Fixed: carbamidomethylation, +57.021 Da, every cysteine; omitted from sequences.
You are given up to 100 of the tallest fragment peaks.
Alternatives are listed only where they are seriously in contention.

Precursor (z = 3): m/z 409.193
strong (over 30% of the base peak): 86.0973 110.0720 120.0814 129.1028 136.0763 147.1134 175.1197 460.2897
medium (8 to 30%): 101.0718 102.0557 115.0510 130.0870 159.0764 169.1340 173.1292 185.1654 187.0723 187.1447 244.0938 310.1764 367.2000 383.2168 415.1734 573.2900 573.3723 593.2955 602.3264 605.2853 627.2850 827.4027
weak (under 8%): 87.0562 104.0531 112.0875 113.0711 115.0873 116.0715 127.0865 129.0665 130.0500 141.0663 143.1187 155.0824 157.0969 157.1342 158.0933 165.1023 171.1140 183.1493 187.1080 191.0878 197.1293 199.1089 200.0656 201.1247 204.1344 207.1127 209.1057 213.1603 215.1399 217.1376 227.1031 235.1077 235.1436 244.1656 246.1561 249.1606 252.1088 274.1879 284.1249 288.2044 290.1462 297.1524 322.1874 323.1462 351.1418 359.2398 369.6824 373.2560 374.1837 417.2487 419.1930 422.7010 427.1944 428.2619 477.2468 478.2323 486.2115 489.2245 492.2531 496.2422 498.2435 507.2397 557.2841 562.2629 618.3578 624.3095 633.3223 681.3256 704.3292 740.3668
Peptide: YNHAFPEGYK (confidence 0.99)
Modified residues: none
Share of listed intensity explained: 33%
Bond coverage: 7 of 9
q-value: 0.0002
Protein: NAD-specific glutamate dehydrogenase (gdhB2, A0ABY3Z564)
Position in protein: 563-572
Residues whose order the peaks leave open: Y1-H3
Ions assigned:
y1 147.1134
y2 310.1764
y3 367.2000
y4 496.2422
y5 593.2955
y5 2+ 297.1524
y6 740.3668
b3 415.1734
b4 486.2115
y1-H2O 129.1028
y1-NH3 130.0870
y4-H2O 478.2323
int(PEG) 284.1249
int(NHA) 323.1462
N immonium 87.0562
E immonium 102.0557
H immonium 110.0720
F immonium 120.0814
Y immonium 136.0763

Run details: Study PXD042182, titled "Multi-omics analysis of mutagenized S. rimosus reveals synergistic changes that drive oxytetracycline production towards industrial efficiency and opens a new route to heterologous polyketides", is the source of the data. The sample was taken from Streptomyces rimosus subsp. rimosus. Conditions of this sample: material: cells. Protease used: trypsin. Data were collected on Q Exactive HF. These are deconvoluted peaks, so an ion of higher charge, the precursor included, can appear at its 1+ m/z.